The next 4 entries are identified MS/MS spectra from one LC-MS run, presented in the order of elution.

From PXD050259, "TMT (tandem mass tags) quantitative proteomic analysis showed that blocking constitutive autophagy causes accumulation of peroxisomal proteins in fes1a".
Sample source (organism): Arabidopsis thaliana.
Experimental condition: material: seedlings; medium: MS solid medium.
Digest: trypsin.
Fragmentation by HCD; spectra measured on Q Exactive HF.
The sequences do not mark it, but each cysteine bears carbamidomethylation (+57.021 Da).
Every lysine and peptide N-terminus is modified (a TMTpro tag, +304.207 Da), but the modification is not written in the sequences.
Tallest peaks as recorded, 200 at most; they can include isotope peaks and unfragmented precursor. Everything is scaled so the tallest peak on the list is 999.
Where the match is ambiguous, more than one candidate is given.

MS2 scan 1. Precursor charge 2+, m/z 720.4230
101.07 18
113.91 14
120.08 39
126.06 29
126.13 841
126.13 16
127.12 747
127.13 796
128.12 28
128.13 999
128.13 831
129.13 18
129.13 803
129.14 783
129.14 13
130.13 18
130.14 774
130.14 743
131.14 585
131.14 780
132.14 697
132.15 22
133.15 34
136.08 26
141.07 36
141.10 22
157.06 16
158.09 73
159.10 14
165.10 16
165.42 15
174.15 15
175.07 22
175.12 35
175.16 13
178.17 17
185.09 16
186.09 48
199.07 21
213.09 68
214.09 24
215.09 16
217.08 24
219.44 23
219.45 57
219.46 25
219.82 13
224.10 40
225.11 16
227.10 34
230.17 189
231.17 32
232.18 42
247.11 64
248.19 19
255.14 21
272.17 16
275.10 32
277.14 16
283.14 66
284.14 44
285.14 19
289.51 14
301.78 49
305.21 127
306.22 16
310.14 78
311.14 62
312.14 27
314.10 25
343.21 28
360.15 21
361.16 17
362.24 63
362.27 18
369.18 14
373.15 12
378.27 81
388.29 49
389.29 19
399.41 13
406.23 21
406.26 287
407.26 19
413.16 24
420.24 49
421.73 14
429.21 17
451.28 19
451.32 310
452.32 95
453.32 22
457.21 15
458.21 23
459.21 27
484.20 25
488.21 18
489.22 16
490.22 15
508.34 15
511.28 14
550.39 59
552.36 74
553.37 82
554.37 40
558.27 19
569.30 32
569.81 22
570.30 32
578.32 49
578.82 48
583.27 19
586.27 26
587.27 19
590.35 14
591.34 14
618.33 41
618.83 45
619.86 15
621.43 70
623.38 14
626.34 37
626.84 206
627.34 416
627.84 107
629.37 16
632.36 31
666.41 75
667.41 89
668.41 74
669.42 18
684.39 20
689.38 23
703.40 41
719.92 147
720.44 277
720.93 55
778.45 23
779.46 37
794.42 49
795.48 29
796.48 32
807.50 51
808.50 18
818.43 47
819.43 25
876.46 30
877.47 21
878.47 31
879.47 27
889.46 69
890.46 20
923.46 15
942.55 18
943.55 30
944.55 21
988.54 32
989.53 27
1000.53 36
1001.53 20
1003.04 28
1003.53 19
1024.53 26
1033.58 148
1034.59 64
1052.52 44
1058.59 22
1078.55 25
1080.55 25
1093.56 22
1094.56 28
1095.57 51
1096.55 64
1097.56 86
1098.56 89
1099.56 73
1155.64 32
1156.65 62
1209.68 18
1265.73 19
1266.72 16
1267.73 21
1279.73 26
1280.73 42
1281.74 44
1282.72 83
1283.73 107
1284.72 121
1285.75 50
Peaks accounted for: 451.32 y1 +K; 550.39 y2 +V; 621.43 y3 +A; 807.50 y5 +GE; 1033.58 y7 +PE; 406.26 b1 +T; 632.36 b3 +PE; 689.38 b4 +G; 818.43 b5 +E; 889.46 b6 +A; 988.54 b7 +V; 378.27 a1; 719.92 parent 2+; 413.16 int PEGE; 484.20 int PEGEA; 583.27 int PEGEAV; 305.21 intact tag; 126.13 reporter; 126.13 reporter; 127.12 reporter; 127.13 reporter; 128.12 reporter; 128.13 reporter; 128.13 reporter; 129.13 reporter; 129.13 reporter; 129.14 reporter; 129.14 reporter; 130.14 reporter; 130.14 reporter; 131.14 reporter; 131.14 reporter; 132.14 reporter; 132.15 reporter; 133.15 reporter; 306.22 intact tag isotope; 407.26 b1 isotope; 452.32 y1 isotope; 453.32 y1 2nd isotope; 808.50 y5 isotope; 819.43 b5 isotope; 890.46 b6 isotope; 989.53 b7 isotope; 1034.59 y7 isotope
Proposed peptide: TPEGEAVK picked at isotope +1 (prob. 0.99)

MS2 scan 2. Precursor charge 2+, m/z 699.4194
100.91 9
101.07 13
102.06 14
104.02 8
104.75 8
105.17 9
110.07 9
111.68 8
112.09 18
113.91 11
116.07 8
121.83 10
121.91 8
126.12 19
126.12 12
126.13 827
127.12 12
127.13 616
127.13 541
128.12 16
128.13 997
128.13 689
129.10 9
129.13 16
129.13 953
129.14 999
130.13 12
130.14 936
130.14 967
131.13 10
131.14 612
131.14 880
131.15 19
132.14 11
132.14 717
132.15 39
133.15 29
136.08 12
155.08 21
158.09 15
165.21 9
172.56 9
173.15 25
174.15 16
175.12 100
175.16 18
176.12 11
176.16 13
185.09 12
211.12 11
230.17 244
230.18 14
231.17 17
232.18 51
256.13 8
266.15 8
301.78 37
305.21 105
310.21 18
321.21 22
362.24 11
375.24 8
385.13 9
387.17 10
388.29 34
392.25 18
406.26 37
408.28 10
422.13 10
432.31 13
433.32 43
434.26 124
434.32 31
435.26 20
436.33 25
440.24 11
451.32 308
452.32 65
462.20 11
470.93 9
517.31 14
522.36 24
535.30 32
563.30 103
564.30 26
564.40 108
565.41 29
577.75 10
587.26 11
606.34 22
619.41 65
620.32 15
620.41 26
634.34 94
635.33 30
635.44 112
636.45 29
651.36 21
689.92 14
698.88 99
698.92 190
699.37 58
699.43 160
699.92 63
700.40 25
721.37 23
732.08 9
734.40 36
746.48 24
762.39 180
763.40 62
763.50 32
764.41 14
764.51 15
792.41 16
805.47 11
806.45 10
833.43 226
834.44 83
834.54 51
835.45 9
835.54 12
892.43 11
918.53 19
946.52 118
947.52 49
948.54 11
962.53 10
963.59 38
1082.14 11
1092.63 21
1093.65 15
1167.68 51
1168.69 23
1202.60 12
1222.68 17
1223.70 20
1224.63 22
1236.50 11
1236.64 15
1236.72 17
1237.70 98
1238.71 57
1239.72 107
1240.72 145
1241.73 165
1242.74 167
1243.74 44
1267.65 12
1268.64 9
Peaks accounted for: 451.32 y1 +K; 564.40 y2 +I; 635.44 y3 +A; 763.50 y4 +Q; 834.54 y5 +A; 963.59 y6 +E; 434.26 b1 +E; 563.30 b2 +E; 634.34 b3 +A; 762.39 b4 +Q; 833.43 b5 +A; 946.52 b6 +I; 406.26 a1; 535.30 a2; 606.34 a3; 734.40 a4; 689.92 parent-H2O 2+; 698.92 parent 2+; 101.07 imm. Q; 102.06 imm. E; 305.21 intact tag; 126.12 reporter; 126.12 reporter; 126.13 reporter; 127.12 reporter; 127.13 reporter; 127.13 reporter; 128.12 reporter; 128.13 reporter; 128.13 reporter; 129.13 reporter; 129.13 reporter; 129.14 reporter; 130.13 reporter; 130.14 reporter; 130.14 reporter; 131.13 reporter; 131.14 reporter; 131.14 reporter; 131.15 reporter; 132.14 reporter; 132.14 reporter; 132.15 reporter; 133.15 reporter; 435.26 b1 isotope; 452.32 y1 isotope; 564.30 b2 isotope; 565.41 y2 isotope; 636.45 y3 isotope; 763.40 b4 isotope; 764.41 b4 2nd isotope; 764.51 y4 isotope; 834.44 b5 isotope; 835.54 y5 isotope; 947.52 b6 isotope
Proposed peptide: EEAQAIK picked at isotope +1 (prob. 0.99)

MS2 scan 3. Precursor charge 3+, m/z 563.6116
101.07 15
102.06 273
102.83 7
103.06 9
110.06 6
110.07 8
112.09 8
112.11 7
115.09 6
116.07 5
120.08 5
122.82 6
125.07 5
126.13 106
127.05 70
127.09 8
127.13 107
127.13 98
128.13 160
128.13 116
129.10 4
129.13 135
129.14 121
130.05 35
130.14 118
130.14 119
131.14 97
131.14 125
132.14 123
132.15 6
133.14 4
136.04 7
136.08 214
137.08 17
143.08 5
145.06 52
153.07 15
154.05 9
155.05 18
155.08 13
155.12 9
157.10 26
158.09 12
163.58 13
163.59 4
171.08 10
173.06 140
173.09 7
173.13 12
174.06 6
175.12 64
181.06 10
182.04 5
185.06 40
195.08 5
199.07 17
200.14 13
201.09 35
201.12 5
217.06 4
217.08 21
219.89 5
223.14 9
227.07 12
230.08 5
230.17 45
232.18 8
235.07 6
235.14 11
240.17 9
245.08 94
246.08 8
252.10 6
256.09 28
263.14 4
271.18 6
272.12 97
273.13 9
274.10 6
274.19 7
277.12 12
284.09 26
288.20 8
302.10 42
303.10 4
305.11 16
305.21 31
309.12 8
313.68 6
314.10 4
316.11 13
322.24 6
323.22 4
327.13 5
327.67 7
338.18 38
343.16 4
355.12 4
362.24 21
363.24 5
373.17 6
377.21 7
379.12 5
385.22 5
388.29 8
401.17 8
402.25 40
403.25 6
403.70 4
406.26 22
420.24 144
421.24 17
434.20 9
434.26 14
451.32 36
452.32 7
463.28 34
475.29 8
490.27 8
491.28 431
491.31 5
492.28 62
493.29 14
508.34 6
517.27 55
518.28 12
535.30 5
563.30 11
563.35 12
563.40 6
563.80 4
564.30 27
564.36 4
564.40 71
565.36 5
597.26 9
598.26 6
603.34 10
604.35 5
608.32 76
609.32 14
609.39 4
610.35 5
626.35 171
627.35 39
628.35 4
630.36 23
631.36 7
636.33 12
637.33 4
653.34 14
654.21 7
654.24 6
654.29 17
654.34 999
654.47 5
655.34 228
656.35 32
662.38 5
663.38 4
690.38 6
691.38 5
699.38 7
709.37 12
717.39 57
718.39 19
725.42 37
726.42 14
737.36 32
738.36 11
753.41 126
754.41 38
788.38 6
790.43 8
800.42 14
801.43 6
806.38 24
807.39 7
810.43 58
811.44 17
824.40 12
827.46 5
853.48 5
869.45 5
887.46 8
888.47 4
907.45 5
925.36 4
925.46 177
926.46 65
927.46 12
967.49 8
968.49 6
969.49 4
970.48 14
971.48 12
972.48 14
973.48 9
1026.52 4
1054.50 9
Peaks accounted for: 175.12 y1 +R; 288.20 y2 +L; 402.25 y3 +N; 517.27 y4 +D; 630.36 y5 +I; 717.39 y6 +S; 406.26 b1 +T; 493.29 b2 +S; 608.32 b3 +D; 737.36 b4 +E; 824.40 b5 +S; 158.09 y1-NH3; 271.18 y2-NH3; 385.22 y3-NH3; 699.38 y6-H2O; 800.42 y7-CH4SO; 887.46 y8-CH4SO; 475.29 b2-H2O; 806.38 b5-H2O; 709.37 a4; 102.06 imm. E; 112.09 imm. R-NH3; 305.21 intact tag; 126.13 reporter; 127.13 reporter; 127.13 reporter; 128.13 reporter; 128.13 reporter; 129.13 reporter; 129.14 reporter; 130.14 reporter; 130.14 reporter; 131.14 reporter; 131.14 reporter; 132.14 reporter; 132.15 reporter; 133.14 reporter; 103.06 imm. E isotope; 403.25 y3 isotope; 518.28 y4 isotope; 609.32 b3 isotope; 631.36 y5 isotope; 718.39 y6 isotope; 738.36 b4 isotope; 801.43 y7-CH4SO isotope; 807.39 b5-H2O isotope; 888.47 y8-CH4SO isotope
Proposed peptide: TSDESM[Oxidation]SIDNLR picked at isotope +1 (prob. 0.90)

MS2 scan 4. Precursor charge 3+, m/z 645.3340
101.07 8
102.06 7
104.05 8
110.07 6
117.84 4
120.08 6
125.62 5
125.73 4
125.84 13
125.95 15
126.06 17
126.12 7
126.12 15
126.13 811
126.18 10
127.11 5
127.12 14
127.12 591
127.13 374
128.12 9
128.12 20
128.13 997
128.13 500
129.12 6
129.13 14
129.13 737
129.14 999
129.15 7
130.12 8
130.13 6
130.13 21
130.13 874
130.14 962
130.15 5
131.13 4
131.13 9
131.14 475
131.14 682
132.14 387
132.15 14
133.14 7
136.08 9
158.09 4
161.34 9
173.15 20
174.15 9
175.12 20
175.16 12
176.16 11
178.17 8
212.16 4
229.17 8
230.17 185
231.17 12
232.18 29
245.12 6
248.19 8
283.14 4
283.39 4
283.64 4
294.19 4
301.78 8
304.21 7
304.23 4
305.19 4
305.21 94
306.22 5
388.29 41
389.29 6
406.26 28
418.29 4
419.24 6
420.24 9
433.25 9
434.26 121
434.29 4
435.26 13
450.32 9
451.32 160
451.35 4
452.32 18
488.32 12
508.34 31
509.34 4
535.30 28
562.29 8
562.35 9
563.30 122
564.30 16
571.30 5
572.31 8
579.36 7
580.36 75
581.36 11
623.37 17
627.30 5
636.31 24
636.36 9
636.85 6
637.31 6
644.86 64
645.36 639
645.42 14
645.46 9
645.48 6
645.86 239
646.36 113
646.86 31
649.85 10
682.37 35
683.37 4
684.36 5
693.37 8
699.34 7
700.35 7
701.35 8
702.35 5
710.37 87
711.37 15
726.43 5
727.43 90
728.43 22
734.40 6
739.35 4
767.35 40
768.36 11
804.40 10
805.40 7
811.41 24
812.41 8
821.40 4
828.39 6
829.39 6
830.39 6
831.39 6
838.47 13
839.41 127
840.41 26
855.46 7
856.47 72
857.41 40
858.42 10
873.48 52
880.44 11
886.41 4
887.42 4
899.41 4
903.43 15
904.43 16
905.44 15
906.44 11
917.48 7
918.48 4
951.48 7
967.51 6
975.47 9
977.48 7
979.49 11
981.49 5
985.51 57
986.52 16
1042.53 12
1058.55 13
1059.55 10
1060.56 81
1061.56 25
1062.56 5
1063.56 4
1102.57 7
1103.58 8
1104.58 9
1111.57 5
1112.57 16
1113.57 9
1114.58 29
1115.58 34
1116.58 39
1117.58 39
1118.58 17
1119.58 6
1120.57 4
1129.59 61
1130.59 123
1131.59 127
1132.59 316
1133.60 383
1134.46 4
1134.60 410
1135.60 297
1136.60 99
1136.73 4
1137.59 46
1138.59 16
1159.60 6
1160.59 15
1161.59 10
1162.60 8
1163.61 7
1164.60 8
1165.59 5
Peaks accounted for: 451.32 y1 +K; 508.34 y2 +G; 623.37 y3 +D; 420.24 b1 +D; 636.31 b3 +SE; 767.35 b4 +M; 880.44 b5 +L; 951.48 b6 +A; 434.29 y1-NH3; 734.40 y4-NH3; 739.35 a4; 101.07 imm. Q; 102.06 imm. E; 104.05 imm. M; 305.21 intact tag; 126.12 reporter; 126.12 reporter; 126.13 reporter; 127.12 reporter; 127.12 reporter; 127.13 reporter; 128.12 reporter; 128.13 reporter; 128.13 reporter; 129.13 reporter; 129.13 reporter; 129.14 reporter; 130.13 reporter; 130.13 reporter; 130.14 reporter; 131.13 reporter; 131.14 reporter; 131.14 reporter; 132.14 reporter; 132.15 reporter; 133.14 reporter; 306.22 intact tag isotope; 452.32 y1 isotope; 509.34 y2 isotope; 637.31 b3 isotope; 768.36 b4 isotope
Proposed peptide: DSEMLASGSQDGK picked at isotope +1 (prob. 0.90)